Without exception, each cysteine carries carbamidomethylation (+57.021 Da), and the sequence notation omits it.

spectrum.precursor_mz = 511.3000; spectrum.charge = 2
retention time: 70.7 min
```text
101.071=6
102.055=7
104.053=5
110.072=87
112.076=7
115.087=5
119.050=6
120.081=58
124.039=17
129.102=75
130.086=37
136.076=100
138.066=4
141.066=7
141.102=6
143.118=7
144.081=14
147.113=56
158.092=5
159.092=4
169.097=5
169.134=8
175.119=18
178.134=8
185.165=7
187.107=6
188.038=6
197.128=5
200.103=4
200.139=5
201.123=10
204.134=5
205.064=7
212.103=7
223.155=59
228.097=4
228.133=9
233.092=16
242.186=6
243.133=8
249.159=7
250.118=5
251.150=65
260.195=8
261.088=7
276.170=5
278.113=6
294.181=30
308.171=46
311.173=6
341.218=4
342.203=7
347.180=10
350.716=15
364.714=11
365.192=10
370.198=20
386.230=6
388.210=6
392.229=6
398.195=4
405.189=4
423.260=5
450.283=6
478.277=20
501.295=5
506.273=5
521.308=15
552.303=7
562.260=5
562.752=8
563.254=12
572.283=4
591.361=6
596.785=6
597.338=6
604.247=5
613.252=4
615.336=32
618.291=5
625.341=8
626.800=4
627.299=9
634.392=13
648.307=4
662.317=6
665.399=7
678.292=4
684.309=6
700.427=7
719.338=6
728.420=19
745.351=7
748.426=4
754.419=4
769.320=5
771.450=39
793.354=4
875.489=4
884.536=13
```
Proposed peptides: {"HLHLNIFK": 0.99}
Molecular formula: C49H76N14O10
Theoretical neutral mass: 1020.5869 Da
Matched intensity: 57%
Bonds covered: 7 of 7
Measured neutral mass: 1020.585 Da
Residues the ladder does not order: none
Labelled peaks:
imm H	110.072
y1-H2O	129.102
b2	251.150
a2	223.155
imm F	120.081
y1	147.113
b5 2+	308.171
y6	771.450
y1-NH3	130.086
b5	615.336
y2	294.181
internal-LHLN	478.277
b3-H2O	370.198
b6	728.420
y4	521.308
y5	634.392
y7	884.536
b6 2+	364.714
internal-HLN	365.192
internal-LN	228.133
a6	700.427
y6 2+	386.230
b3	388.210
internal-LN-CO	200.139
b4	501.295
y2-H2O	276.170
y6-NH3	754.419
internal-LNI	341.218
b7	875.489

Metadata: The specimen is from Mus musculus. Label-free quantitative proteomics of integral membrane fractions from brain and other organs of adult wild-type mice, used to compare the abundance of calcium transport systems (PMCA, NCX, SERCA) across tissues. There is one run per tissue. Recorded for this sample: genotype: wild type; material: kidney; extract: integral membrane fraction (carbonate-extracted); time: adult. Digestion of the proteins employed trypsin.